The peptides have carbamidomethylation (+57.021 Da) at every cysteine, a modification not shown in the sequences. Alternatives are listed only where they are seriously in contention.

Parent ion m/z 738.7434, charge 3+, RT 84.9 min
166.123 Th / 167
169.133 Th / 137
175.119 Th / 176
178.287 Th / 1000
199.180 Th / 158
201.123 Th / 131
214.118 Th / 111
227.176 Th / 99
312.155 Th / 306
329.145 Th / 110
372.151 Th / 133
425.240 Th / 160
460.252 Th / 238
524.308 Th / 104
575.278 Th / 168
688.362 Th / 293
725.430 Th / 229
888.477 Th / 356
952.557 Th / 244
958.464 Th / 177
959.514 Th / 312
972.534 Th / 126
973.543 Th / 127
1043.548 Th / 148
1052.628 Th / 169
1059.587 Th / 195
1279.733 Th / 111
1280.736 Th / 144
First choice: LIFNTQTGPAIVASLIDLGDR
Certainty: 0.90
Modifications: none
Precursor mass error: +1.3 ppm
Matched intensity: 33%
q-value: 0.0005
From protein: L-arabinose isomerase (araA, P58538)
Protein's organism: Escherichia coli
Precursor neutral mass: 2213.208 Da
Order taken from the database: F3-A10, I11-V12, S14-L15, L18-D20
Marked peaks:
175.119  y1
460.252  y4
575.278  y5
688.362  y6
888.477  y8
959.514  y9
227.176  b2
1043.548  b10
199.180  a2

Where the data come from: Sample: Escherichia coli. Sample details: run type: fraction series; strain: K12; material: affinity pull-down eluate from cell lysate; genotype: SPA-tagged nusG; treatment: anti-FLAG pull-down, bait NusG; extract: sulfo-SDA crosslinked tryptic peptides, peptide size exclusion fraction; fraction: SEC fraction 07. Cleaved with trypsin. The instrument in this experiment was Orbitrap Fusion Lumos.